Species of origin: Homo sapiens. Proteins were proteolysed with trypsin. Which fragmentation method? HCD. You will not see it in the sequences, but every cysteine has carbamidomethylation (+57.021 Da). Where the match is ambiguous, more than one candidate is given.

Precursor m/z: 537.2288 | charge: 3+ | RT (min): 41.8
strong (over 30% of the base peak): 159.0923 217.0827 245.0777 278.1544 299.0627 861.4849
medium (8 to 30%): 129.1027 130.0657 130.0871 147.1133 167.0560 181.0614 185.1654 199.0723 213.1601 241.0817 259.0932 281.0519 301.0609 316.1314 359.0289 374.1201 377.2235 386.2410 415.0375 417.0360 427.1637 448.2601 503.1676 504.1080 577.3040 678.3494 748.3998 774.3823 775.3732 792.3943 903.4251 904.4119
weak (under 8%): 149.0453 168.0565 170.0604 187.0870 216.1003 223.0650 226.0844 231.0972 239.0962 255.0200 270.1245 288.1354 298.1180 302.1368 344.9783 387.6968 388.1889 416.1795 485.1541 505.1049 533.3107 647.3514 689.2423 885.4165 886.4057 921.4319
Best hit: DEEEWENTEAVMK (confidence 99%)
Modifications: none
Molecular formula: C67H100N16O28S
Precursor error: +2.0 ppm
Share of listed intensity explained: 52%
Backbone bonds with an ion: 11 of 12
Precursor neutral mass: 1608.665 Da
Order not shown by the fragments: D1-E2
Ion assignments: y1 +K (147.1133) | y2 +M (278.1544) | y3 +V (377.2235) | y4 +A (448.2601) | y5 +E (577.3040) | y6 +T (678.3494) | y7 +N (792.3943) | y8 +E (921.4319) | b2 +DE (245.0777) | b3 +E (374.1201) | b4 +E (503.1676) | b5 +W (689.2423) | y1-H2O (129.1027) | y1-NH3 (130.0871) | y7-H2O (774.3823) | y7-NH3 (775.3732) | y7-H2O(2+) (387.6968) | y7-NH3(2+) (388.1889) | y8-H2O (903.4251) | y8-NH3 (904.4119) | b4-H2O (485.1541) | a2 (217.0827) | internal NT (216.1003) | internal TE (231.0972) | internal EE-H2O (241.0817) | internal EE (259.0932) | internal EW-CO (288.1354) | internal EW-H2O (298.1180) | internal TEA (302.1368) | internal EW (316.1314) | internal NTEA (416.1795) | Imm-W (159.0923)